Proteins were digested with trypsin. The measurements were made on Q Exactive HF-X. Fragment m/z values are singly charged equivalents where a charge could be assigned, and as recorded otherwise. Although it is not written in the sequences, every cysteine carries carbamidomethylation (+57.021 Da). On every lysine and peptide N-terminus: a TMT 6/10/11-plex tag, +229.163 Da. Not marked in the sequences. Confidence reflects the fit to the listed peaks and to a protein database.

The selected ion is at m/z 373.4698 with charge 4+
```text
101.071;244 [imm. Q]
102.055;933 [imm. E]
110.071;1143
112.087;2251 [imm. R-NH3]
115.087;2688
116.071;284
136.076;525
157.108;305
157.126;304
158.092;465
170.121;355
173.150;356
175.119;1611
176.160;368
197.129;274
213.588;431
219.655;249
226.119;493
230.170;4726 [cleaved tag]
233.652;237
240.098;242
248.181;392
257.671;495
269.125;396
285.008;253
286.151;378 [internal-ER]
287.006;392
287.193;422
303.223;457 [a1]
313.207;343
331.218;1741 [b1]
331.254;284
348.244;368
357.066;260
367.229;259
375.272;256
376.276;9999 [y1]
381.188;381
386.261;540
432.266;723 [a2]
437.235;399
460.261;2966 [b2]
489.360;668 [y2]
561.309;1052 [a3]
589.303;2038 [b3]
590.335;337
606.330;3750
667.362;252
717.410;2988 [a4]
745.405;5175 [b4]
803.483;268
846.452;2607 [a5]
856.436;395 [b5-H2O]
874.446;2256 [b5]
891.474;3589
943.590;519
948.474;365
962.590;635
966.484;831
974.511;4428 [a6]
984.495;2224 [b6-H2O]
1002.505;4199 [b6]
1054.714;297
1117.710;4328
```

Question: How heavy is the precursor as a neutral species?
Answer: In daltons, 1489.850, from (m/z − 1.00728) × 4.

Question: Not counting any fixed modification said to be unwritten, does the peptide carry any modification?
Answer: None.

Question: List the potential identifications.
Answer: TEEREQIK
Probability: 99%

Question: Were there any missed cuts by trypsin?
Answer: Missed cleavages: 1; C-terminal to R4.

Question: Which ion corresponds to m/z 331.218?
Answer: The peak at m/z 331.218 is b1: the first residue (T), charge 1+.